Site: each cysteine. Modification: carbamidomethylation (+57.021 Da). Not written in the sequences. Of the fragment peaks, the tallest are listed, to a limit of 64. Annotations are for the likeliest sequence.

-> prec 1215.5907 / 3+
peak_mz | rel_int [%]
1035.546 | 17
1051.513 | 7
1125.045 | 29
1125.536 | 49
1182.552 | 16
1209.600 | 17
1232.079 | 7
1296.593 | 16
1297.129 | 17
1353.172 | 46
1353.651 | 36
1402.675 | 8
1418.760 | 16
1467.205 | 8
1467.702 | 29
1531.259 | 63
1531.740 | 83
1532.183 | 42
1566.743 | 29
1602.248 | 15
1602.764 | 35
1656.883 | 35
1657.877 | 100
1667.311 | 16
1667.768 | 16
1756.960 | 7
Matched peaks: [(1051.51, "y19^2"), (1125.05, "y20^2 +F"), (1182.55, "y21^2 +D"), (1232.08, "y22^2 +V"), (1296.59, "y23^2 +E"), (1353.17, "y24^2 +L"), (1402.68, "y25^2 +V"), (1467.21, "y26^2 +E"), (1531.26, "y28^2 +GA"), (1566.74, "y29^2 +A"), (1602.25, "y30^2 +A"), (1035.55, "b11-H2O"), (1209.60, "precursor-H2O^3"), (1125.54, "y20^2 iso1"), (1602.76, "y30^2 iso1")]
Interpretation: QALEAAGAEVLEVDFPLVSNCEGDRPGAPTVYNR [65%]; alternatively QALEAAGAEVIEVDFPLVSNCEGDRPGAPTVYNR [20%]
The sequence fits with Ile and with Leu.
Precursor neutral mass: 3643.750 Da

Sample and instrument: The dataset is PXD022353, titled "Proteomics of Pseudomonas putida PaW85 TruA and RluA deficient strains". Species sampled: Pseudomonas putida KT2440. Experimental condition: strain: PaW85 (KT2440 isogenic); material: whole cells; genotype: truA deletion; medium: M9 glucose + casamino acids; time: mid-log phase. The protein sample was treated with trypsin for digestion. Instrument of acquisition: LTQ Orbitrap XL.